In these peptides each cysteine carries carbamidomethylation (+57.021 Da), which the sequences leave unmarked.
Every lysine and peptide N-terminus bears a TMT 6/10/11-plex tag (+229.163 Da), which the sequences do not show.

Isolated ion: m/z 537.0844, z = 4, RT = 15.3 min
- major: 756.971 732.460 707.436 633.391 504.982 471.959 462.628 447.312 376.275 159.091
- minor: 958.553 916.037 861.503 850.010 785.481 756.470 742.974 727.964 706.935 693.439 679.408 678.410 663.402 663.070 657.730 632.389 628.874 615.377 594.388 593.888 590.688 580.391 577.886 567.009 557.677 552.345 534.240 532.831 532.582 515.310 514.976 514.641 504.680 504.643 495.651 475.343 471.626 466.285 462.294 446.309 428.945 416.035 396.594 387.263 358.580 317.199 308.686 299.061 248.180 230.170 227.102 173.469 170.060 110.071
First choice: KKENPEVWAK
Estimated probability: 99%
Could also be: -
Chemical formula: C88[13C]16H169N19[15N]4O24 | Theoretical neutral mass: 2144.3129 Da | Precursor mass error: -2.1 ppm | Organism: Chaetomium thermophilum | Residues whose order the peaks leave open: K1-E3
Annotation: y1 (376.275) | y2 (447.312) | y3 (633.391) | y3^2 (317.199) | y4 (732.460) | y5 (861.503) | y6 (958.553) | b3^3 (358.580) | b4^2 (594.388) | b4^3 (396.594) | b5^3 (428.945) | b6^2 (707.436) | b6^3 (471.959) | b7^2 (756.971) | b7^3 (504.982) | b8^2 (850.010) | b8^3 (567.009) | b9^3 (590.688) | y3-18 (615.377) | y3-17^2 (308.686) | precursor-18^4 (532.582) | precursor-17^4 (532.831) | int PE (227.102) | Imm-W (159.091) | cleaved tag (230.170)

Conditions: The material is from Thermochaetoides thermophila. Cleaved with trypsin. The instrument in this experiment was Q Exactive Plus; ions were fragmented by HCD.